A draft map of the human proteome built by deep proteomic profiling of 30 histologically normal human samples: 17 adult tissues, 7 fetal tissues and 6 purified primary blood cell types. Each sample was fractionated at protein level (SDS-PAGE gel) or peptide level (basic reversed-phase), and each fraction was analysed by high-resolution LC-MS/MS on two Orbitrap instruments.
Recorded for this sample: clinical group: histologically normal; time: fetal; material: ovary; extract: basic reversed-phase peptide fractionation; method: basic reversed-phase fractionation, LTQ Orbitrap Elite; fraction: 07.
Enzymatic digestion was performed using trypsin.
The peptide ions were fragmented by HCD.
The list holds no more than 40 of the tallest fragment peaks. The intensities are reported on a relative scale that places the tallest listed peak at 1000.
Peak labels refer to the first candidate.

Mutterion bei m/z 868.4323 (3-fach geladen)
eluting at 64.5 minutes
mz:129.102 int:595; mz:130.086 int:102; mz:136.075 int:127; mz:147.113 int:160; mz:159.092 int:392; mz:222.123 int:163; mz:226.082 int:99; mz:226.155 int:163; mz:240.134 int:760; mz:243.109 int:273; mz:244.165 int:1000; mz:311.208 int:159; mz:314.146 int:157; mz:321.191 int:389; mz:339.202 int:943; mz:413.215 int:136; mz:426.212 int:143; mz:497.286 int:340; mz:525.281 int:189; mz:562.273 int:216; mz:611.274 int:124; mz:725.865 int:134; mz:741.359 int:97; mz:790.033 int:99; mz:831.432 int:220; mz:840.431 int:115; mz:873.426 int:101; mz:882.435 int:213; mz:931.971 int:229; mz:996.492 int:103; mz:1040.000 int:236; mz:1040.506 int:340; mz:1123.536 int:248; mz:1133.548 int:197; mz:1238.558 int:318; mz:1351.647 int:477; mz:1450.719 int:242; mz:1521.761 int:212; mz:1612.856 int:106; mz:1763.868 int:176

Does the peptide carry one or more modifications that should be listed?
Yes, this peptide has cyclisation to pyroglutamate on the N-terminus.

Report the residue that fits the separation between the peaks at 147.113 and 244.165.
A residue mass of 97.053, that of proline (P), matches the observed gap of 97.052.

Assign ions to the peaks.
129.102 (y1-H2O), 130.086 (y1-NH3), 136.075 (imm Y), 147.113 (y1), 159.092 (imm W), 222.123 (b2-H2O), 226.155 (y2-H2O), 240.134 (b2), 243.109 (internal-NQ), 244.165 (y2), 311.208 (a3), 314.146 (internal-NQA), 321.191 (b3-H2O), 339.202 (b3), 413.215 (internal-VNQA), 497.286 (a4), 525.281 (b4), 562.273 (y9++), 611.274 (y10-NH3++), 725.865 (y12++), 741.359 (b6), 831.432 (y7), 840.431 (b7), 873.426 (y15-H2O++), 882.435 (y15++), 931.971 (y16++), 996.492 (y17++), 1040.000 (y18++), 1040.506 (y18++ iso1), 1123.536 (y9), 1238.558 (y10), 1351.647 (y11), 1450.719 (y12), 1521.761 (y13), 1763.868 (y15)

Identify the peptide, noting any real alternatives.
1. [Gln->pyro-Glu]-QKVWSEVNQAVLDYENRESTPK: 99%

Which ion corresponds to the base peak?
That's y2 at m/z 244.165, in other words the last 2 residues (PK), charge 1+.

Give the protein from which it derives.
Glucose-induced degradation protein 8 homolog (GID8, Q9NWU2), residues 170 to 191.

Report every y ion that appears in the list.
y1, y2, y7, y9, y10, y11, y12, y13, y15, y16, y17 and y18.

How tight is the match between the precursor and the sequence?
+3.3 ppm, based on a calculated m/z of 868.4294.